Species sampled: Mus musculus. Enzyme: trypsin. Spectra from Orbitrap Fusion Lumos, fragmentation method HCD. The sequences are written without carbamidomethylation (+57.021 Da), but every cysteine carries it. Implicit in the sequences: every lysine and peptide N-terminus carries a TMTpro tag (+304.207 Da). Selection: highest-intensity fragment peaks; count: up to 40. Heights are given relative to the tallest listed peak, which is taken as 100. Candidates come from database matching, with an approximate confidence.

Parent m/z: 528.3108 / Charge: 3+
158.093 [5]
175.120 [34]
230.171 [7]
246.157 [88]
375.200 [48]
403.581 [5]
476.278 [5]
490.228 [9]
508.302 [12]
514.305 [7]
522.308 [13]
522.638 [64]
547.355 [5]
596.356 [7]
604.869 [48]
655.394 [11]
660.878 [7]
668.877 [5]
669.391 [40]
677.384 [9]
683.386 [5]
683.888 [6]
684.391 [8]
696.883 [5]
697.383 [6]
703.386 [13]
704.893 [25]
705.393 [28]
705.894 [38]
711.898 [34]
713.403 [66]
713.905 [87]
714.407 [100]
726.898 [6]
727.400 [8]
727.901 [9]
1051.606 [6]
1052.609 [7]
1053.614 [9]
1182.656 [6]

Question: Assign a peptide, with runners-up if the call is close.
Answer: {"RKAEDEAR": "98%"}

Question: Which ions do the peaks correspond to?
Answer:
- y2, 246.157
- precursor-NH3³⁺, 522.638
- y3, 375.200
- b5²⁺, 604.869
- b6²⁺, 669.391
- y1, 175.120
- precursor-H2O³⁺, 522.308
- y4, 490.228
- b5-NH3²⁺, 596.356
- b6-NH3²⁺, 660.878
- b4²⁺, 547.355
- y1-NH3, 158.093

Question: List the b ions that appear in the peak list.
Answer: b4, b5 and b6.

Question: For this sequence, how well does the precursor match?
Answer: Calculation gives m/z 528.3101, hence an error of +1.4 ppm.

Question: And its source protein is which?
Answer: Troponin T, cardiac muscle (Tnnt2, P50752), residues 179 to 186.